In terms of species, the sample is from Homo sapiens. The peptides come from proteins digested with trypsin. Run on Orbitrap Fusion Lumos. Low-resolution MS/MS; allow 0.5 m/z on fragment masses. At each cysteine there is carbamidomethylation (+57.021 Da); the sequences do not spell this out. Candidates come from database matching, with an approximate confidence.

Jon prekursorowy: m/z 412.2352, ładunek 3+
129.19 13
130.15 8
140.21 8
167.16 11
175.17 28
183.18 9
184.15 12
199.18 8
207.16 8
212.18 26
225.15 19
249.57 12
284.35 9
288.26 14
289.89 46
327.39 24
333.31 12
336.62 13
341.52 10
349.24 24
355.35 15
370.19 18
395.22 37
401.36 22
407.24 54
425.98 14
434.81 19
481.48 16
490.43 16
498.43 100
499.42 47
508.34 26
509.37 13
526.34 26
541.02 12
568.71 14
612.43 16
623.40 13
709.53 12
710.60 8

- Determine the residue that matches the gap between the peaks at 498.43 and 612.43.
  The interval measures 114.00 and matches asparagine (N), residue mass 114.04.

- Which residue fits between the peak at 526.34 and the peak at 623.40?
  The peaks are 97.06 apart, matching proline (P) with residue mass 97.05.

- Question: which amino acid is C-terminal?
  Arginine, symbol R.

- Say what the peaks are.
  175.17 (y_1), 288.26 (y_2), 401.36 (y_3), 498.43 (y_4), 612.43 (y_5), 709.53 (y_6), 355.35 (y_6²⁺), 225.15 (b_2), 526.34 (b_5), 623.40 (b_6), 395.22 (b_4-H2O), 508.34 (b_5-H2O)

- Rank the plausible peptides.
  HSTSLPNPLLR
ID confidence: near certain
Alternative assignments: -